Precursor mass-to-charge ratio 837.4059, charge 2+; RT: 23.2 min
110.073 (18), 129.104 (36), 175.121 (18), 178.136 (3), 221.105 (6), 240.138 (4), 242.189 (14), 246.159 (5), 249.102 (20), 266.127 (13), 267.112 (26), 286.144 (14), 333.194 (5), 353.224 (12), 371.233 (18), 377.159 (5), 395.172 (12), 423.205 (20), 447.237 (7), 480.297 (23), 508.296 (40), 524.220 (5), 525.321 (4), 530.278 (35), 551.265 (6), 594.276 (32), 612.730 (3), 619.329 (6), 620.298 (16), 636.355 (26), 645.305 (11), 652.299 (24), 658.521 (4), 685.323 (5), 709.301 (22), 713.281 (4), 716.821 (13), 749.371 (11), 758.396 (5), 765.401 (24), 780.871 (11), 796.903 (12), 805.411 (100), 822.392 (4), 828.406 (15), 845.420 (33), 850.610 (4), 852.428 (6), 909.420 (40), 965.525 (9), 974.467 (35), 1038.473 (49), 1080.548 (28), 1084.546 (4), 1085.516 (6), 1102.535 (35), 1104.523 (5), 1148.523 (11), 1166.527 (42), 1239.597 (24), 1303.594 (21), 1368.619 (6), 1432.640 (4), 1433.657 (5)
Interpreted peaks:
ion	m/z
imm. H	110.073
y1	175.121
b2	242.189
y2	246.159
internal EH-H2O	249.102
internal HQ	266.127
internal EH	267.112
y3	333.194
b3-H2O	353.224
b3	371.233
internal EHQ-H2O	377.159
internal EHQ	395.172
y4	447.237
a4	480.297
b4	508.296
internal EHQE	524.220
y5-CH4SO	530.278
y5	594.276
b5-NH3	619.329
y11-CH4SO²⁺	620.298
b5	636.355
y6-CH4SO	645.305
y11²⁺	652.299
y6	709.301
y12²⁺	716.821
b6	765.401
y13²⁺	780.871
precursor-CH4SO²⁺	805.411
y7	822.392
precursor-H2O²⁺	828.406
y8-CH4SO	845.420
b7	852.428
y8	909.420
b8	965.525
y9-CH4SO	974.467
y9	1038.473
b9	1080.548
y10-CH4SO	1102.535
y10-H2O	1148.523
y10	1166.527
y11-CH4SO	1239.597
y11	1303.594
y12	1432.640
Leading candidate: IKEHQESLDM[+15.9949]NSAR
How sure: very strong, 99%
Modifications: oxidation on M10
Calculated mass: 1672.7839 Da
Bonds covered: 13 of 13
Protein: Cytochrome P450 2C18 (CYP2C18, P33260)

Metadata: Sample origin: Homo sapiens. The proteins were cleaved with trypsin. MS2 fragmentation method: HCD.